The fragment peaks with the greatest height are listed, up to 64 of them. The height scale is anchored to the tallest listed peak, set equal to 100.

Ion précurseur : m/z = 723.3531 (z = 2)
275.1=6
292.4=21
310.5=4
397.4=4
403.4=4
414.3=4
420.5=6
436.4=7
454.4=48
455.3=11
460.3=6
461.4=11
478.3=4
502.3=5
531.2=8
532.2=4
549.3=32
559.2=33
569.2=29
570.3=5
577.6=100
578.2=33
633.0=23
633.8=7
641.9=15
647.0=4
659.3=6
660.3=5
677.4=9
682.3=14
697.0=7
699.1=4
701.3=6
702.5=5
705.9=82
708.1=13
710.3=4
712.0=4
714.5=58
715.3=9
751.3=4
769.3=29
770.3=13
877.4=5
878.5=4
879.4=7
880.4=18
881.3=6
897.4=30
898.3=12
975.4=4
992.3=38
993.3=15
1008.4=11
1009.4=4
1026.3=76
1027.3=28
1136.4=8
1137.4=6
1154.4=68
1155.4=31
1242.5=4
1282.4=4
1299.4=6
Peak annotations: {"b2-NH3+": 275.1, "y4+": 454.4, "y4+ iso1": 455.3, "b4-H2O+": 531.2, "b4+": 549.3, "y5+": 569.2, "y5+ iso1": 570.3, "y10++": 577.6, "y11-H2O++": 633.0, "y11++": 641.9, "b5-H2O+": 659.3, "b5+": 677.4, "y6+": 682.3, "parent-H2O++": 714.5, "parent-NH3++": 715.3, "y7-H2O+": 751.3, "y7+": 769.3, "y7+ iso1": 770.3, "b7+": 877.4, "y8-H2O+": 879.4, "y8-NH3+": 880.4, "y8-NH3+ iso1": 881.3, "y8+": 897.4, "y8+ iso1": 898.3, "b8-NH3+": 975.4, "b8+": 992.3, "b8+ iso1": 993.3, "y9-H2O+": 1008.4, "y9+": 1026.3, "y9+ iso1": 1027.3, "b10+": 1136.4, "y10+": 1154.4, "y10+ iso1": 1155.4, "b11+": 1299.4}
Sequence: YQKEQSLDGSYK [90%]
Monoisotopic mass: 1444.6834 Da
Precursor mass error: +5.7 ppm
Matched intensity: 72%
Backbone bonds with an ion: 10 of 11
Taxon: Bemisia tabaci
Precursor neutral mass: 1444.692 Da

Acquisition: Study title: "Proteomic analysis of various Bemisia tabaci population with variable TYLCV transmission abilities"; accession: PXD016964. Biological source: Bemisia tabaci. The sample: material: whole adult insects; medium: cotton seedlings. Protease: trypsin. The instrument in this experiment was LTQ Orbitrap Velos. The fragment scans are low resolution (about ±0.5 m/z).